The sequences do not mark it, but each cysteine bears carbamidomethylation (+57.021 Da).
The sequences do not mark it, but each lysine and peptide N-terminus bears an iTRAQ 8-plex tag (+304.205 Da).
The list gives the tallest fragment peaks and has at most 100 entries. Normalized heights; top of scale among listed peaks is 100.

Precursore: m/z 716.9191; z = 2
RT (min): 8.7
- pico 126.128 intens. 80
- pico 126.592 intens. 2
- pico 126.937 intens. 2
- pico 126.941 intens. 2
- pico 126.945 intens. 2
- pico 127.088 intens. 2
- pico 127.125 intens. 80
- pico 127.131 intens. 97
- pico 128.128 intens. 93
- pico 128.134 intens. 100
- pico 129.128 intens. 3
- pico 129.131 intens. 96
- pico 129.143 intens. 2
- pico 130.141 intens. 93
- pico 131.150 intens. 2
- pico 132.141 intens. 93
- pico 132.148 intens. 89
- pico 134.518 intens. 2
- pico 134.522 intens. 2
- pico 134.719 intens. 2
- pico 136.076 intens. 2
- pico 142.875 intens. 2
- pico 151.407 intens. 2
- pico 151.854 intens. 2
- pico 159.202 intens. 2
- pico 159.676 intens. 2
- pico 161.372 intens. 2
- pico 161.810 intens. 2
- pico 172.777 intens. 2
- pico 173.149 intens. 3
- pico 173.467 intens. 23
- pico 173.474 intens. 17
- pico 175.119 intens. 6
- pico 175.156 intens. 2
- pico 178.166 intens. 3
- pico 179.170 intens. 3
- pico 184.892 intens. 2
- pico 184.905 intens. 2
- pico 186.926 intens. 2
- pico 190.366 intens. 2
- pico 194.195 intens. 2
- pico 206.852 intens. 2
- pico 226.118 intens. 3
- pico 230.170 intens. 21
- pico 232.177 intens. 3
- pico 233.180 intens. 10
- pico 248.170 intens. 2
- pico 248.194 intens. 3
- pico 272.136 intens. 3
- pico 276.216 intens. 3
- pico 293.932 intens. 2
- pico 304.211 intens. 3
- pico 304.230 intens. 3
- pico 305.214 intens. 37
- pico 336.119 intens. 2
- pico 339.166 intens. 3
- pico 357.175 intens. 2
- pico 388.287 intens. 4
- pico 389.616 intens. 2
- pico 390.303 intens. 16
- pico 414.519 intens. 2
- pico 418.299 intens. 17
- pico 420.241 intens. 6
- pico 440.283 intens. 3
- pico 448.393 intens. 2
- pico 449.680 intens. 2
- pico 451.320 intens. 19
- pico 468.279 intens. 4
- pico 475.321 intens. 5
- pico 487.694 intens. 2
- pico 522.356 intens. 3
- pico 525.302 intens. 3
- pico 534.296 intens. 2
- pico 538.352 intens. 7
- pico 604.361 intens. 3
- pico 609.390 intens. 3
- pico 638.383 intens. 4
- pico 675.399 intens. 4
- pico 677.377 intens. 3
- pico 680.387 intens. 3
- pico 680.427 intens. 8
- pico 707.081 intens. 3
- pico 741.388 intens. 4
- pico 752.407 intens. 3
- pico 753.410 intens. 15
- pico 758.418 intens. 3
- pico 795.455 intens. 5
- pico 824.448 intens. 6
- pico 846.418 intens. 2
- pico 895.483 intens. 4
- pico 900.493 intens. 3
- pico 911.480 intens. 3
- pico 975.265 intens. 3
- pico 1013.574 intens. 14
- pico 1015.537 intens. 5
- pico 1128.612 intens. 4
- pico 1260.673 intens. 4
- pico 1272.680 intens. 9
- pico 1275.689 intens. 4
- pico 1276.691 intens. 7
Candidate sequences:
#1 IGYDAASK, probability 90%
Modifications: only the fixed ones; Molecular formula: C50[13C]14H105N15[15N]2O19; Calculated monoisotopic mass: 1431.8183 Da; Error: +3.7 ppm; Explained intensity: 12%; Protein's organism: Saccharomyces cerevisiae; Order not fixed by the main ion series: none
What each peak is:
- y1, 451.320
- y2, 538.352
- y3, 609.390
- y4, 680.427
- y5, 795.455
- y7, 1015.537
- b1, 418.299
- b2, 475.321
- b3, 638.383
- b4, 753.410
- b5, 824.448
- b6, 895.483
- a1, 390.303
- imm. Y, 136.076
- cleaved tag, 305.214

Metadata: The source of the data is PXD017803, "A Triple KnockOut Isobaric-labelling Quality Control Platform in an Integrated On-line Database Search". Derived from Saccharomyces cerevisiae. Digested with trypsin. Fragmented by HCD.